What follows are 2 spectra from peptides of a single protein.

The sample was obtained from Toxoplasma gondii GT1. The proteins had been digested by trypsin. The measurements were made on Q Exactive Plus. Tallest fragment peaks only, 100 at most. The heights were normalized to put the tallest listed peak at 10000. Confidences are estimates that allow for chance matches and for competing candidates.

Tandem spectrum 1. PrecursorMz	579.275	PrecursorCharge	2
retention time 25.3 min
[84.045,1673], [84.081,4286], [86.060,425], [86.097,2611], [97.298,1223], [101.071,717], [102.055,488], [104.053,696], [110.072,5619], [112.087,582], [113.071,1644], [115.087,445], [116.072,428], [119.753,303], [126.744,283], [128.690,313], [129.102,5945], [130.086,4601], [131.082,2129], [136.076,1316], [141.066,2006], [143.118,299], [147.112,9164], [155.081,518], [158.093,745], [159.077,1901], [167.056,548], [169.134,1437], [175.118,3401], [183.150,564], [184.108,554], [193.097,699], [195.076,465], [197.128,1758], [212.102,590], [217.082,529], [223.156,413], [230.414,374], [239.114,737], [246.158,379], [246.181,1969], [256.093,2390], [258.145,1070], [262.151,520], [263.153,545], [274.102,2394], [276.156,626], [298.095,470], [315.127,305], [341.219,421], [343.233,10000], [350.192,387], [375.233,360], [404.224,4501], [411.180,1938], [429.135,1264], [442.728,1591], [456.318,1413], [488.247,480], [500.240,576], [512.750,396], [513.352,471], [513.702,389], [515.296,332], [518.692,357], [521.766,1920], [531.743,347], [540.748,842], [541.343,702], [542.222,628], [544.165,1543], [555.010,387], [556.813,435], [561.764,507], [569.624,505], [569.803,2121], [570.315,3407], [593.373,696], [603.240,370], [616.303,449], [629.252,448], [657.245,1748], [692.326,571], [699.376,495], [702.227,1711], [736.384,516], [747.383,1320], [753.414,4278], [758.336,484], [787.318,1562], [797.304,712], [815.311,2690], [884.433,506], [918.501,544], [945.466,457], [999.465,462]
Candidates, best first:
#1 GTDMC[Carbamidomethyl]HIPVK (99%)
Fragment annotation:
mz,ion
84.081,imm(K-NH3)
86.097,imm(L/I)
104.053,imm(M)
110.072,imm(H)
129.102,y1-H2O
130.086,y1-NH3
131.082,a2
141.066,b2-H2O
147.112,y1
159.077,b2
169.134,int PV-CO
197.128,int PV
217.082,int TD
246.181,y2
256.093,b3-H2O
274.102,b3
298.095,int C[Carbamidomethyl]H
343.233,y3
411.180,int C[Carbamidomethyl]HI
429.135,int MC[Carbamidomethyl]H
442.728,y7²⁺
456.318,y4
500.240,y8²⁺
542.222,int MC[Carbamidomethyl]HI
544.165,int DMC[Carbamidomethyl]H
593.373,y5
702.227,b6
736.384,y6-NH3
753.414,y6
787.318,a7
797.304,b7-H2O
815.311,b7
884.433,y7
999.465,y8

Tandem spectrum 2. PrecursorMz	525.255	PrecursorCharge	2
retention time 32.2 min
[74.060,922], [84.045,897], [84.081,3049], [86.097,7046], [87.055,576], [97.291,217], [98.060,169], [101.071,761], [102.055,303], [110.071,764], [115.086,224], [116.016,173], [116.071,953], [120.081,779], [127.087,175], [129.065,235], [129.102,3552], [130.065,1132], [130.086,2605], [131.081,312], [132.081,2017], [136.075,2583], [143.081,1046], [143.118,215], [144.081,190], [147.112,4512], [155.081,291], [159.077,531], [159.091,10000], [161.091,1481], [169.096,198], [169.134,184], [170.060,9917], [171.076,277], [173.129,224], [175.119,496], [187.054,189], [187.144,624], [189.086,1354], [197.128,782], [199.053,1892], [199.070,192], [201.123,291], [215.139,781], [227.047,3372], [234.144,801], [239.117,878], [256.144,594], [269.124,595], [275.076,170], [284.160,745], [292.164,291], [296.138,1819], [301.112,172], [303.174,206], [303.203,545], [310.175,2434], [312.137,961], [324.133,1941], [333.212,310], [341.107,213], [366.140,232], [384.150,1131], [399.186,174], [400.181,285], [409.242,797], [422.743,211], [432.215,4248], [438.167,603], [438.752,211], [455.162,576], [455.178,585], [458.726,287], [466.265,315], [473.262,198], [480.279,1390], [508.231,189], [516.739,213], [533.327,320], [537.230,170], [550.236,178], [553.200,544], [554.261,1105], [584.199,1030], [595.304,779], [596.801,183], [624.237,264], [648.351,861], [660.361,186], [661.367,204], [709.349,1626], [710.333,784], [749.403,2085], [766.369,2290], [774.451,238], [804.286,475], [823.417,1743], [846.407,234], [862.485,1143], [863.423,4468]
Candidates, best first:
#1 WPGNDAVYK (99%)
Fragment annotation:
mz,ion
84.081,imm(K-NH3)
87.055,imm(N)
129.102,y1-H2O
130.086,y1-NH3
136.075,imm(Y)
147.112,y1
159.091,imm(W)
256.144,a2
269.124,int PGN
292.164,y2-H2O
301.112,int NDA
310.175,y2
384.150,int PGND
400.181,int NDAV
409.242,y3
432.215,y8²⁺
480.279,y4
516.739,precursor-NH3²⁺
553.200,b5-NH3
595.304,y5
624.237,b6-NH3
709.349,y6
766.369,y7
863.423,y8
Likely interfering peptide: STLTDSLVSK (2+, m/z 525.79): b2 189.086, y2 234.144, y3 333.212, y5 533.327, y6 648.351, y7 749.403, y8 862.485

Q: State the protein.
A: Phosphoglycerate mutase (TGGT1_297060, S7UKZ1).

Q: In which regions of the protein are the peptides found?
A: GTDMCHIPVK (162-171), WPGNDAVYK (222-230).

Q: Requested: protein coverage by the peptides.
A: 19 of 339 residues (6%).